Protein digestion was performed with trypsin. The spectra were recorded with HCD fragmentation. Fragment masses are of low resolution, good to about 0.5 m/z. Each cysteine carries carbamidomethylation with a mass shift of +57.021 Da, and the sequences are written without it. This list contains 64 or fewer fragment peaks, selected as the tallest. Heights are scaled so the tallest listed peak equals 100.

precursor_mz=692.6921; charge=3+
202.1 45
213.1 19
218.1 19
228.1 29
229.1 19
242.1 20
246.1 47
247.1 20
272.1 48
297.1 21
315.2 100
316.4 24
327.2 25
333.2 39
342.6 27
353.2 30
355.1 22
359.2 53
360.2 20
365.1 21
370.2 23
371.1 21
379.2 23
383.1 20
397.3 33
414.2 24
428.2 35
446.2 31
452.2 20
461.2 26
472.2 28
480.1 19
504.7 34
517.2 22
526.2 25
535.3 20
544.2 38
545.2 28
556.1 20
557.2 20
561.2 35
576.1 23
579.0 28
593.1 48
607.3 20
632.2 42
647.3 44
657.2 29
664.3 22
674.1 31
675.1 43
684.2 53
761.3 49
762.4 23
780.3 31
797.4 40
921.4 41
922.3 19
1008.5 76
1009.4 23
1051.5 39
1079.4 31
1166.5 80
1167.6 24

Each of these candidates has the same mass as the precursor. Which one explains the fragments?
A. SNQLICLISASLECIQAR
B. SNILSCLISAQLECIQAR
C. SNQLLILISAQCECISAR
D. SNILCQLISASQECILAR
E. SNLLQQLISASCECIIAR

E, peptide SNLLQQLISASCECIIAR.

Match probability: 99%
Peak identities: b2 at 202.1, y2-H2O at 228.1, y2 at 246.1, b3-H2O at 297.1, b3 at 315.2, y3 at 359.2, b4 at 428.2, y7^2+ at 461.2, y4 at 472.2, y8^2+ at 504.7, b5 at 556.1, y5 at 632.2, b6 at 684.2, y6 at 761.3, y6 13C at 762.4, b7 at 797.4, y7 at 921.4, y7 13C at 922.3, y8 at 1008.5, y8 13C at 1009.4, y9 at 1079.4, y10 at 1166.5, y10 13C at 1167.6